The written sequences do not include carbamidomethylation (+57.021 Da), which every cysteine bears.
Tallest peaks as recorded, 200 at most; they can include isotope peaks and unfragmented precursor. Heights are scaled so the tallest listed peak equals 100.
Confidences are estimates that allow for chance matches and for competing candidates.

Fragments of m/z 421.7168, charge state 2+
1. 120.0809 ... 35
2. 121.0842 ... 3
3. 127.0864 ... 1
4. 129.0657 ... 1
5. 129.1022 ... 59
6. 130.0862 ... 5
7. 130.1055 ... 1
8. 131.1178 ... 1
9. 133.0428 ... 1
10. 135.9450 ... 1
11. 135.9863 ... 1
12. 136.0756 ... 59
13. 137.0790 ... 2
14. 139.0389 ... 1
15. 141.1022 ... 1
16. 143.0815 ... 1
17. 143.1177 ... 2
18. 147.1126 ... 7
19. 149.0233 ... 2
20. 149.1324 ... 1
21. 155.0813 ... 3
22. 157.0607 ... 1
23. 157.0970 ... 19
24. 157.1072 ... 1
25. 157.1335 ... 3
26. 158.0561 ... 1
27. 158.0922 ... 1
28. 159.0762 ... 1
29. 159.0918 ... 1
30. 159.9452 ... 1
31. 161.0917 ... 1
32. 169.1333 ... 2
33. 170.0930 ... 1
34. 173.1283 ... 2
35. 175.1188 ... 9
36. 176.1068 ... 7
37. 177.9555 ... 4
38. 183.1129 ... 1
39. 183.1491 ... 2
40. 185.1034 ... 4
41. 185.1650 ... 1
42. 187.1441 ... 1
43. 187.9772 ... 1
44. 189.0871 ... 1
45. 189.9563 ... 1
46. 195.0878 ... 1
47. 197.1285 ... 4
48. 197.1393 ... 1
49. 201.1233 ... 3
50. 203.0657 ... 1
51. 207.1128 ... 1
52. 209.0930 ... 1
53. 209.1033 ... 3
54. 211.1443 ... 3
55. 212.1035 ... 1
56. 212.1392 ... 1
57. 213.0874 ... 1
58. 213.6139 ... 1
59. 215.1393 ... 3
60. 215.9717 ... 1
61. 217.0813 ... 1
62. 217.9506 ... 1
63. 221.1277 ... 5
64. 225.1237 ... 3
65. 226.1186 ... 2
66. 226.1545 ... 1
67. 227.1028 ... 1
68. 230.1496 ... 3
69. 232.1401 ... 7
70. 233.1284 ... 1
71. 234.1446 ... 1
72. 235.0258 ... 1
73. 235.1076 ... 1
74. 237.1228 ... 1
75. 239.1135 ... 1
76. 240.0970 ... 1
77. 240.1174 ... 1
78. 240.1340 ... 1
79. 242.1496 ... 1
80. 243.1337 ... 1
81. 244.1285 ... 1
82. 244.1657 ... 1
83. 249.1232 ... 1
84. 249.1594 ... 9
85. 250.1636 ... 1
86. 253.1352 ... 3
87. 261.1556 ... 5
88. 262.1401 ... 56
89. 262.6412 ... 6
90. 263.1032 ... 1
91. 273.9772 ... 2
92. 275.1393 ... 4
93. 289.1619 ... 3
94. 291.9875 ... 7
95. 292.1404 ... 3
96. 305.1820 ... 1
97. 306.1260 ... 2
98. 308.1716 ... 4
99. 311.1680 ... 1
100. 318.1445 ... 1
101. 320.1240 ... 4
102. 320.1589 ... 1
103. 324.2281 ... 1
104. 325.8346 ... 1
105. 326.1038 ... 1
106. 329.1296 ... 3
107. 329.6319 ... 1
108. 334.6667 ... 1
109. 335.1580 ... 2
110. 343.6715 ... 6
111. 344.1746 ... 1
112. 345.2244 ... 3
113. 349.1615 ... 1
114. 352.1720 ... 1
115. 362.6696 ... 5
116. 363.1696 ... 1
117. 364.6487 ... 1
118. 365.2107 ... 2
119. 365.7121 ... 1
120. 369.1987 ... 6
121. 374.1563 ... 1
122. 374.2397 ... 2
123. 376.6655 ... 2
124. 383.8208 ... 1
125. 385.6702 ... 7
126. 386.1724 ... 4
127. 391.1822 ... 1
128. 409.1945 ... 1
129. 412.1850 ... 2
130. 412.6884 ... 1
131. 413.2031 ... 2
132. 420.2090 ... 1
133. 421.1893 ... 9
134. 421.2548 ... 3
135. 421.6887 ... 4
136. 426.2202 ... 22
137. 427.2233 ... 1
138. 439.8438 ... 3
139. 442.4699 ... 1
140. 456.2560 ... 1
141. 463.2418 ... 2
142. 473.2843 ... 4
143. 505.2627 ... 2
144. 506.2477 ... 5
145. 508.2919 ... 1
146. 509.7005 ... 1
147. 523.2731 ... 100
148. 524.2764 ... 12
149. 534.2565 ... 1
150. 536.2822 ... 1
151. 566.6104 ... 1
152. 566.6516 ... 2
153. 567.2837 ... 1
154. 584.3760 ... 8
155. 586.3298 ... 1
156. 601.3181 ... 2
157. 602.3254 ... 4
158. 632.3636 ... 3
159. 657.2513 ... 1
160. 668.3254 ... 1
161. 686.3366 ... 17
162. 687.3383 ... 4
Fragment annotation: y1 (175.12) | y2 (232.14) | y3 (369.20) | y4 (426.22) | y4²⁺ (213.61) | y5 (523.27) | y5²⁺ (262.14) | y6 (686.34) | y6²⁺ (343.67) | b1 (157.10) | b2 (320.16) | y1-H2O (157.11) | y1-NH3 (158.09) | y3-NH3 (352.17) | y4-NH3 (409.19) | y5-NH3 (506.25) | y6-NH3²⁺ (335.16) | a1 (129.10) | p-NH3²⁺ (413.20) | internal-PG-CO (127.09) | internal-PG (155.08) | internal-GH (195.09) | internal-PGH (292.14) | internal-YPG (318.14) | internal-PGHG (349.16) | imm Y (136.08) | a1+i (130.11) | imm Y+i (137.08) | y5²⁺+i (262.64) | y6²⁺+i (344.17) | y4+i (427.22) | y5+i (524.28) | y6+i (687.34)
Possible peptides:
1) [Carbamyl]-IYPGHGR - very likely, 85%
2) other - long shot, 15%
PTMs: carbamylation on the N-terminus
Elemental formula: C37H55N13O10
Theoretical neutral mass: 841.4195 Da
Precursor error: -0.5 ppm
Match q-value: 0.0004
From protein: Large ribosomal subunit protein eL24 (RPL24, P83731)
Protein positions: 13-19
Taxon: Homo sapiens
Residues the ladder does not order: none

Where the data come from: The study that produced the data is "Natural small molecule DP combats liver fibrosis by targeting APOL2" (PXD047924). The analysed material came from Homo sapiens. LX-2 cells or lysates labeled with DP-PT probe (±DP competitor), UV 365 nm crosslinking, click chemistry with biotin-PEG4-azide, streptavidin pull-down, SDS-PAGE, in-gel digestion, nanoLC-MS/MS on Q Exactive Plus. Recorded for this sample: strain: LX-2; material: hepatic stellate cells (live-cell labeling); comparison: 10 µM DP-PT probe versus no-probe control. Protease used: trypsin. Method used for fragmentation: HCD.